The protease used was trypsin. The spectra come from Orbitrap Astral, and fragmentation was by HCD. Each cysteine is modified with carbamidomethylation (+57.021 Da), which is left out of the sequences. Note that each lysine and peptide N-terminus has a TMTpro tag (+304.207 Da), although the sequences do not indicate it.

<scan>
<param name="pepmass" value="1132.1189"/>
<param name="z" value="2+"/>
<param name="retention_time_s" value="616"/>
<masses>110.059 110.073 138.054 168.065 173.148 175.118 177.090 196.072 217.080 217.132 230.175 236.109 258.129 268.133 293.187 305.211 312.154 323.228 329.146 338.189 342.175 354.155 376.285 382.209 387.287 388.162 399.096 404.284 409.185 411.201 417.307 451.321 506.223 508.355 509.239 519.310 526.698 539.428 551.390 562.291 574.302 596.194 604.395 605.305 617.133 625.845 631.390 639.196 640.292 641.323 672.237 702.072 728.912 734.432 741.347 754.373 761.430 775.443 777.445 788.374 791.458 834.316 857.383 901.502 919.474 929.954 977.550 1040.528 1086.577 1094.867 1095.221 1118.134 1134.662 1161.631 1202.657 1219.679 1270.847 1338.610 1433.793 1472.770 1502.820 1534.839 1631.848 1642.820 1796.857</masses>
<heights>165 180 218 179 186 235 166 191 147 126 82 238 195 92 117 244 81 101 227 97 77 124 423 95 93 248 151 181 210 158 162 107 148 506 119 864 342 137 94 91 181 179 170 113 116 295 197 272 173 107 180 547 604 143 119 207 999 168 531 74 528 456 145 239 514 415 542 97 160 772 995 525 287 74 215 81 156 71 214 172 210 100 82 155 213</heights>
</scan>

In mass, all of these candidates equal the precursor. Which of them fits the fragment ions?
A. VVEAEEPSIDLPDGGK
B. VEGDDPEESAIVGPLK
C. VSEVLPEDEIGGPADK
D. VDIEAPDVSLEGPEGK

D.

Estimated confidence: firm
Annotation: 312.15 internal PDV, 376.29 a1, 404.28 b1, 451.32 y1, 519.31 b2, 604.40 a3, 734.43 y4, 761.43 b4, 791.46 y5, 1202.66 y9-NH3, 1219.68 y9, 1472.77 b11, 1502.82 y12, 1631.85 y13